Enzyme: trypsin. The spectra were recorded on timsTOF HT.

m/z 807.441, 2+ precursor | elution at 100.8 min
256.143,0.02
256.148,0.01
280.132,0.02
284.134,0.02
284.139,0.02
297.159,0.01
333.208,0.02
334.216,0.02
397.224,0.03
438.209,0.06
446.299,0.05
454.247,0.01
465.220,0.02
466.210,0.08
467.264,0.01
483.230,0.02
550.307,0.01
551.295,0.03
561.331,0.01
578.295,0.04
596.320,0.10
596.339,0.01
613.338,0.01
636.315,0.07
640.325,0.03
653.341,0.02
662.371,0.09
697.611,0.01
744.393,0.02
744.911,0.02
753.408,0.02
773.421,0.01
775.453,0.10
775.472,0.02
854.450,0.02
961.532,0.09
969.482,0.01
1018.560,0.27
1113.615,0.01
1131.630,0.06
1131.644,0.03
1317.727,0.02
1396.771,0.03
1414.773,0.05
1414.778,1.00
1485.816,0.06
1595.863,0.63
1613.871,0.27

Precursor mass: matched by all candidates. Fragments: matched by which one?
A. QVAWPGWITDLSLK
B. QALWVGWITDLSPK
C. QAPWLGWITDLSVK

C, namely QAPWLGWITDLSVK. Tally of matched b and y ions: 1 for A, 2 for B and 15 for C.

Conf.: secure
Interpreted peaks: 280.132 [b3-NH3], 297.159 [b3], 333.208 [y3], 397.224 [PWL internal], 446.299 [y4], 454.247 [PWLG internal], 465.220 [b4-H2O], 466.210 [b4-NH3], 483.230 [b4], 561.331 [y5], 596.320 [b5], 636.315 [b6-NH3], 640.325 [PWLGW internal], 653.341 [b6], 662.371 [y6], 753.408 [PWLGWI internal], 775.453 [y7], 961.532 [y8], 1018.560 [y9], 1113.615 [y10-H2O], 1131.644 [y10], 1317.727 [y11], 1396.771 [y12-H2O], 1414.773 [y12], 1485.816 [y13], 1613.871 [parent]